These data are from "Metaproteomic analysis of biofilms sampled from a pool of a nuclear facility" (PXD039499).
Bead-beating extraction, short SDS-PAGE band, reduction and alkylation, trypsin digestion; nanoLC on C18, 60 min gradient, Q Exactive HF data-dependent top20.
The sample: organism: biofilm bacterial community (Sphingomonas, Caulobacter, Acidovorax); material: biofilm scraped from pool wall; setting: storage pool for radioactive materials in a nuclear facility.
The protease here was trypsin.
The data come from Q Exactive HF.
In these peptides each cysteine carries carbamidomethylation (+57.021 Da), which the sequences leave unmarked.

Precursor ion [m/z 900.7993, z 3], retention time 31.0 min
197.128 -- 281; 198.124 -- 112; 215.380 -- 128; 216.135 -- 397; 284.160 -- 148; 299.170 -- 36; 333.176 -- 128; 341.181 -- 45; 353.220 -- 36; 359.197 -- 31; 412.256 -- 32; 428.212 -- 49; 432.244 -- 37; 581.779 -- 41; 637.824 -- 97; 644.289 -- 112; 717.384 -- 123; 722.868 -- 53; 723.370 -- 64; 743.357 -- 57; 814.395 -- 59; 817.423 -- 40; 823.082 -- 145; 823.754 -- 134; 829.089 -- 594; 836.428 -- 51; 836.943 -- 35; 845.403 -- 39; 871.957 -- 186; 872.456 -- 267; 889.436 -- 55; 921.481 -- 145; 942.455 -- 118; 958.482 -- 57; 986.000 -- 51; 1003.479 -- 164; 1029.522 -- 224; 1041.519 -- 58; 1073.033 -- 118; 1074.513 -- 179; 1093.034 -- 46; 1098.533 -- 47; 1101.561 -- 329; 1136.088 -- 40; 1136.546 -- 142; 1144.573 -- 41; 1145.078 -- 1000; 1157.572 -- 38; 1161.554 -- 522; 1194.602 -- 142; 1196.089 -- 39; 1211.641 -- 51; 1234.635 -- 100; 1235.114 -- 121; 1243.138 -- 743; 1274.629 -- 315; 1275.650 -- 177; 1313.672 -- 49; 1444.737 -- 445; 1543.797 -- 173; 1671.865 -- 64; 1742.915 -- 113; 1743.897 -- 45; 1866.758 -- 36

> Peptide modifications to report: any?
No, there is none to report.

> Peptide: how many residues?
It contains 27 residues.

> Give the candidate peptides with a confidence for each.
1. SKPVSGSSEVAQVGIISANGDREVGEK (prob. 0.99)

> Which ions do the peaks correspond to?
1145.078 = y(23)^2, 1243.138 = y(25)^2, 829.089 = y(25)^3, 1161.554 = y(11), 1444.737 = y(14), 216.135 = b(2), 1101.561 = y(22)^2, 1274.629 = y(12), 197.128 = int(PV), 872.456 = y(17)^2 isotope, 1029.522 = b(11), 871.957 = y(17)^2, 1074.513 = y(10), 1543.797 = y(15), 1003.479 = y(9), 284.160 = int(PVS), 921.481 = y(18)^2, 1194.602 = y(24)^2, 1136.546 = y(23)-NH3^2, 333.176 = y(3), 717.384 = y(6), 1073.033 = y(21)^2, 1742.915 = y(17), 198.124 = b(2)-H2O, 1234.635 = y(25)-NH3^2, 637.824 = y(12)^2, 723.370 = y(14)^2 isotope, 1671.865 = y(16), 814.395 = y(7)-H2O, 958.482 = b(10), 889.436 = y(8), 722.868 = y(14)^2, 986.000 = y(19)^2, 836.428 = y(16)^2, 428.212 = int(EVAQ), 1313.672 = b(14), 1093.034 = y(22)-NH3^2, 341.181 = int(PVSG), 1157.572 = b(12), 432.244 = y(4), 299.170 = int(VAQ), 412.256 = b(4), 359.197 = y(6)^2